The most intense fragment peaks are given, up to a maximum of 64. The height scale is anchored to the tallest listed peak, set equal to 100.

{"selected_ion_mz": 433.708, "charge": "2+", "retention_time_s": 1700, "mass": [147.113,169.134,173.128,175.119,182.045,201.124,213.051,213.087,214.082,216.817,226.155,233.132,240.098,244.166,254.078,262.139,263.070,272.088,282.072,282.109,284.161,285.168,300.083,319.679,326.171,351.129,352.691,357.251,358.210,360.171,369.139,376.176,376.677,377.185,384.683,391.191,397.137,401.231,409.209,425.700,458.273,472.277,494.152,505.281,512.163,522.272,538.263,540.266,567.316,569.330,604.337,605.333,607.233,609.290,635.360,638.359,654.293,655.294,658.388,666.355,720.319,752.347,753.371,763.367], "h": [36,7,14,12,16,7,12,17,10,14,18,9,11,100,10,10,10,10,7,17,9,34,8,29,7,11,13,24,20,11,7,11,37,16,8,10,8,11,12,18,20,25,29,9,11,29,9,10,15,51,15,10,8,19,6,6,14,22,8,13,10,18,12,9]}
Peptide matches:
#1 DM[Oxidation]VFPNK, probability 85%
Calculated mass: 865.4004 Da | Intensity explained: 9% | Backbone bonds with an ion: 4 of 6 | Taxon: Bos taurus | Measured neutral mass: 865.401 Da | Order taken from the database: D1-M2, P5-N6
Annotated peaks:
- y1, 147.113
- y3, 358.210
- y4, 505.281
- y5, 604.337
- b2, 263.070

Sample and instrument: The specimen is from Bos taurus. Recorded for this sample: material: testes parenchyma. Protein digestion was performed with trypsin. The measurements used Q Exactive as the mass spectrometer and HCD for fragmentation.